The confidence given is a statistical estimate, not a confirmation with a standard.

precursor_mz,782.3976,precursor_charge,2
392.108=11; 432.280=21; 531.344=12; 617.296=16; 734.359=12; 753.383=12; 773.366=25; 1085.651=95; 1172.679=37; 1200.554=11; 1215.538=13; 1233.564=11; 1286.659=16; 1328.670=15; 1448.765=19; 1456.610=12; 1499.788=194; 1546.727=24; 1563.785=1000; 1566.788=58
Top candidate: DM[+15.9949]ESPTKLDVTLAK - strong, 90%
Modifications: oxidation on M2
Formula: C66H114N16O25S
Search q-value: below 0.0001
Order not fixed by the main ion series: M2-E3, P5-D9, L12-K14
Peak assignments:
y4 432.280
y5 531.344
y10 1085.651
y11 1172.679
y13 1448.765
b3 392.108
b11 1233.564
b11 2+ 617.296
b11-H2O 1215.538
p 1563.785

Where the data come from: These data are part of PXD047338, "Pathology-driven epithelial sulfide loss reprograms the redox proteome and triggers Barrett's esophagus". Source organism: Homo sapiens. Sample details: material: esophageal biopsy. enzyme=trypsin. Analysis was carried out on timsTOF Pro 2.